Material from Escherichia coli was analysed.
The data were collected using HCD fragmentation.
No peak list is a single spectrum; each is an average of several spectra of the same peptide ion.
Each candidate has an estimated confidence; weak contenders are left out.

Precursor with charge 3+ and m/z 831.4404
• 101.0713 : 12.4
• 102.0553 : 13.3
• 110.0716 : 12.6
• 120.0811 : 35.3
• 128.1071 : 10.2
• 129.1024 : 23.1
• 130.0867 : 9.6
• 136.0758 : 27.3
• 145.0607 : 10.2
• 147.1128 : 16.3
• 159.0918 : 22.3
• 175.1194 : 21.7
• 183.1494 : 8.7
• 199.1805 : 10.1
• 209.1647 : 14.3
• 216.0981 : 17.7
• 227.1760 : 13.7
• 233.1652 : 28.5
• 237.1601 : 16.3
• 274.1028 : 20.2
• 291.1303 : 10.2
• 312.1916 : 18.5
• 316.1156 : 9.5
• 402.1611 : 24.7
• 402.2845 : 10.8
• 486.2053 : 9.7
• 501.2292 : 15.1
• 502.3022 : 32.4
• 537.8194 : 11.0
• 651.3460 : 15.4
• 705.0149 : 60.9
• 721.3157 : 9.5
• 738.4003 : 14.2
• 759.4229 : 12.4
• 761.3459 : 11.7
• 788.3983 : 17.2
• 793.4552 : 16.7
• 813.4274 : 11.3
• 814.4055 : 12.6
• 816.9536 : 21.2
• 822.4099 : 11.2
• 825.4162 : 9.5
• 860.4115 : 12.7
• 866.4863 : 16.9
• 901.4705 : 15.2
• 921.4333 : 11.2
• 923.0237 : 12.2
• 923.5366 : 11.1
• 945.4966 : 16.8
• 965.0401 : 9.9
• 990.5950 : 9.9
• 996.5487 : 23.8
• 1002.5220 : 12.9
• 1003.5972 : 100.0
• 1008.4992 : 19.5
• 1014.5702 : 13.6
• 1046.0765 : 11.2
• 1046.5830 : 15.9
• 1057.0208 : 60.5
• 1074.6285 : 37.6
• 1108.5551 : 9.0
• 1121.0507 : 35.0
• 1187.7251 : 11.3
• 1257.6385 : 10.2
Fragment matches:
101.0713 immonium Q
102.0553 immonium E
136.0758 immonium Y
145.0607 b2
175.1194 y1
274.1028 b3
402.1611 b4
402.2845 y3
501.2292 b5
502.3022 y8^2
537.8194 y9^2
761.3459 b7
793.4552 y6
816.9536 y14^2
860.4115 b8
866.4863 y15^2
923.0237 y16^2
923.5366 y16^2 isotope
996.5487 y17^2
1003.5972 y8
1046.0765 y18^2
1046.5830 y18^2 isotope
1074.6285 y9
1187.7251 y10
Possible peptides:
* SGEQVM[Oxidation]LVTNETLAPLYLDKVR (confidence 0.99)
Chemical formula: C109H182N28O36S
Explained intensity: 42%
Bonds covered: 13 of 21
From protein: 3-dehydroquinate synthase (aroB, P07639)
Residues: 33-54
Species: Escherichia coli
Stretches of unproven order: S1-G2, T9-T12, P15-L16, Y17-D19, K20-V21